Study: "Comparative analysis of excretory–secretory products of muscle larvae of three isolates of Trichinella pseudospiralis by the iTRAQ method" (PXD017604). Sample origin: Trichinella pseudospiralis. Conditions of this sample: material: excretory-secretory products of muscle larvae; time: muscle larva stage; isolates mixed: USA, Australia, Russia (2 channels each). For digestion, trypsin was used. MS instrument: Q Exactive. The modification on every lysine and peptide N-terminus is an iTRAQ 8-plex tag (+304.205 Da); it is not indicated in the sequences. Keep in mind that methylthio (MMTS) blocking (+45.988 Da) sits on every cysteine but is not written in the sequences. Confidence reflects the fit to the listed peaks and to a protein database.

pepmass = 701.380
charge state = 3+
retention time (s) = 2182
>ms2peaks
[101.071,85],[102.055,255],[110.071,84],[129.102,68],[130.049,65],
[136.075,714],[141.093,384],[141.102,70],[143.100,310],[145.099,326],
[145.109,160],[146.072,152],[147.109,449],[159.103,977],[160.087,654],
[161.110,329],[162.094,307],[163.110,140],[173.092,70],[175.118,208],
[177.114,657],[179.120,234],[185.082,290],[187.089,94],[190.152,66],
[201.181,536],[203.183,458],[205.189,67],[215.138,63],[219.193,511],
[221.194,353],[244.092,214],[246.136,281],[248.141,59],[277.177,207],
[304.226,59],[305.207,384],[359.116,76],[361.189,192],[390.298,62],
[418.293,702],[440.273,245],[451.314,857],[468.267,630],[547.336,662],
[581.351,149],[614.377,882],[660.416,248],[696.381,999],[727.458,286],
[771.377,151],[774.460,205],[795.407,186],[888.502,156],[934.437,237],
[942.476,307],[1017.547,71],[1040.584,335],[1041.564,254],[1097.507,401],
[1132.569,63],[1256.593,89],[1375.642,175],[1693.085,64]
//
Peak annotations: 102.055 imm E, 136.075 imm Y, 244.092 internal GGE, 359.116 internal NEN(+0.98), 390.298 a1, 418.293 b1, 451.314 y1, 547.336 b2, 614.377 y2, 660.416 b3, 727.458 y3, 774.460 b4, 888.502 b5, 1017.547 b6, 1132.569 b7, 1375.642 b10
Sequences that fit:
1. IEINNEN(+0.98)GGELYK - 98%
Matched intensity: 30%; Backbone bonds with an ion: 10 of 12; Protein match: Myoglobin (GLBB, A0A0V1FPB0); Protein's organism: Trichinella pseudospiralis; Observed mass: 2101.118 Da